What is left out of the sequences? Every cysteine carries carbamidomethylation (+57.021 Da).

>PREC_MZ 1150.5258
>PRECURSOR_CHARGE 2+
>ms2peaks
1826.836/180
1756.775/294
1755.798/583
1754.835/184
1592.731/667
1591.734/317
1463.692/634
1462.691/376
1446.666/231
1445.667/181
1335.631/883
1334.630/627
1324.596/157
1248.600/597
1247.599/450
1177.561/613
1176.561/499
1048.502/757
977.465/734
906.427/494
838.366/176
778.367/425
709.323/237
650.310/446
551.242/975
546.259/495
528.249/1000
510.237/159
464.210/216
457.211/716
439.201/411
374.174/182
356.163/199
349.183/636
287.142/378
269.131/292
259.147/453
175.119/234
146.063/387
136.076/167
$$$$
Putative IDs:
- (+42.01)-MLSTAYEQSAQAAQQVSDSSR	90%
Molecular formula: C93H150N28O38S | Monoisotopic mass: 2299.0387 Da | Precursor mass error: -0.7 ppm | Intensity explained: 85% | Bonds covered: 17 of 20 | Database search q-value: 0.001 | From protein: Laminin subunit beta-3 (LAMB3, Q13751) | Position in protein: 717-737 | Organism: Homo sapiens | Precursor neutral mass: 2299.037 Da | Residues the ladder does not order: M1-L2, T4-A5
Fragment ions: 136.076: imm Y, 146.063: a1, 175.119: y1, 259.147: a2, 269.131: b2-H2O, 287.142: b2, 349.183: y3, 356.163: b3-H2O, 374.174: b3, 457.211: b4-H2O, 464.210: y4, 528.249: b5-H2O, 546.259: b5, 551.242: y5, 650.310: y6, 709.323: b6, 778.367: y7, 838.366: b7, 906.427: y8, 977.465: y9, 1048.502: y10, 1176.561: y11, 1177.561: y11 iso1, 1247.599: y12, 1248.600: y12 iso1, 1334.630: y13, 1335.631: y13 iso1, 1445.667: y14-NH3, 1446.666: y14-NH3 iso1, 1462.691: y14, 1463.692: y14 iso1, 1591.734: y15

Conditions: The sample was sourced from Homo sapiens. Experimental condition: material: integrin adhesion complexes from keratinocytes; time: 72 h culture; extract: DTBP-crosslinked integrin adhesion complex isolation, in-gel trypsin digestion. The enzyme used for digestion was trypsin. Acquired on Q Exactive HF.